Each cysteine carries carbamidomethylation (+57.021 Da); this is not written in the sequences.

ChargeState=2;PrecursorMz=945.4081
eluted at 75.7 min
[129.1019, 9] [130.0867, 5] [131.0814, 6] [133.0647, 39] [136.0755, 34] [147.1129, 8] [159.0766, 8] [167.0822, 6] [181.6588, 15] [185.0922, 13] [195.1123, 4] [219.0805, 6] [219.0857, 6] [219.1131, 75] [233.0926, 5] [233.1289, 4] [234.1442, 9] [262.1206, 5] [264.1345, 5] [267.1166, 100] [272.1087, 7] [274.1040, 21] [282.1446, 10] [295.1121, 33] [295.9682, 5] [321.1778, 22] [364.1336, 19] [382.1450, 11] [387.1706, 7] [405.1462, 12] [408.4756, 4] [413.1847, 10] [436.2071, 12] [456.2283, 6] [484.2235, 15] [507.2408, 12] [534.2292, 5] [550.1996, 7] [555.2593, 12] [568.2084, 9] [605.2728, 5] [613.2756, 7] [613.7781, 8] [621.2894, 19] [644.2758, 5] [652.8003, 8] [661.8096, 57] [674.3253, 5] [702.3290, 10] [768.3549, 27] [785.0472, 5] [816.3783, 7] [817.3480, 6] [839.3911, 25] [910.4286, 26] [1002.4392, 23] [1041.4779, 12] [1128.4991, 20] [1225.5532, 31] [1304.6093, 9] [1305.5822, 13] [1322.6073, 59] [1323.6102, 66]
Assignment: YMSADPPSMAAFNADSSK
Confidence: near certain
Mods: none
Calculated mass: 1888.7971 Da
Precursor error: +2.4 ppm
Bond coverage: 15 of 17
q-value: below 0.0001
Protein's organism: Mycobacterium tuberculosis
Stretches of unproven order: Y1-M2, A4-D5
Matched peaks: 129.1019 y1-H2O, 130.0867 y1-NH3, 131.0814 int SA-CO, 136.0755 immonium Y, 147.1129 y1, 159.0766 int SA, 167.0822 int PS-H2O, 185.0922 int PS, 195.1123 int PP, 219.0805 int MS, 219.1131 int AF, 234.1442 y2, 262.1206 int FN, 264.1345 int PPS-H2O, 267.1166 a2, 274.1040 int SAD, 282.1446 int PPS, 295.1121 b2, 321.1778 y3, 364.1336 b3-H2O, 382.1450 b3, 387.1706 int PSMA, 405.1462 int MSAD, 413.1847 int PPSM, 436.2071 y4, 484.2235 int PPSMA, 507.2408 y5, 550.1996 b5-H2O, 555.2593 int PPSMAA, 568.2084 b5, 605.2728 int PSMAAF, 613.2756 y12++, 613.7781 y12++ 13C, 621.2894 y6, 652.8003 y13-H2O++, 661.8096 y13++, 768.3549 y7, 839.3911 y8, 910.4286 y9, 1041.4779 y10, 1128.4991 y11, 1225.5532 y12, 1304.6093 y13-H2O, 1305.5822 y13-NH3, 1322.6073 y13, 1323.6102 y13 13C

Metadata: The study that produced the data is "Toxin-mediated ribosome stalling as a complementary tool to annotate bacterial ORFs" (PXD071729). The sample was taken from Mycobacterium tuberculosis H37Rv. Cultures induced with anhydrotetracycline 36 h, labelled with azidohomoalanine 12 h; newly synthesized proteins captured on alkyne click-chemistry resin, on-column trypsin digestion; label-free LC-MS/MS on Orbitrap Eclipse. The digestion used trypsin. Acquisition was done on Orbitrap Eclipse.